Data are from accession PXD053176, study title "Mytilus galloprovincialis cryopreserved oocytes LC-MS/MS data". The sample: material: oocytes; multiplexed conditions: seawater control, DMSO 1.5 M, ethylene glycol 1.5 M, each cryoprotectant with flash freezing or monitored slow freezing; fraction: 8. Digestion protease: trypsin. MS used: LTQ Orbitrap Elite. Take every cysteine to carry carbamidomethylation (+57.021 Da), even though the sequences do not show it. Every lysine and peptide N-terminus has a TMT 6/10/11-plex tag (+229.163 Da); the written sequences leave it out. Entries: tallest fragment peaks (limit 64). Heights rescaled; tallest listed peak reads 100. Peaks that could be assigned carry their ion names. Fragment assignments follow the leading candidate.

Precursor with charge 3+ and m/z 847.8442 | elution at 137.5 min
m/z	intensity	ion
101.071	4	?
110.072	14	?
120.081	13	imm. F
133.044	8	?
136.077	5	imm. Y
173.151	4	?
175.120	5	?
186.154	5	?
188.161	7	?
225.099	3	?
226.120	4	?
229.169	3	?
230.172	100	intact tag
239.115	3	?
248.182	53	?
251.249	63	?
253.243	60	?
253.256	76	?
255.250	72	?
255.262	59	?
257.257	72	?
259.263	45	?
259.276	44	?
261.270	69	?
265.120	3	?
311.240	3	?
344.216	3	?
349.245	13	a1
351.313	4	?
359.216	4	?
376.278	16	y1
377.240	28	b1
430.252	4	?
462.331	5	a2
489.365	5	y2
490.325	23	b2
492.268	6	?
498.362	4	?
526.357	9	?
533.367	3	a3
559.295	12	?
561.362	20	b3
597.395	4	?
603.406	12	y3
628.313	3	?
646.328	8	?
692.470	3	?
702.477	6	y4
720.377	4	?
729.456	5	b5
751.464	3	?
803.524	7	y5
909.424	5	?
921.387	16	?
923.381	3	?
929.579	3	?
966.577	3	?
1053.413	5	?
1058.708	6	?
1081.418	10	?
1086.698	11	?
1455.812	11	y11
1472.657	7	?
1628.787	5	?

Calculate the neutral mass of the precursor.
Using (m/z − 1.00728) × 3, the mass is 2540.511 Da.

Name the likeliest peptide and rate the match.
FLAPAKPGAYTYTVNLK
Est. probability: 99%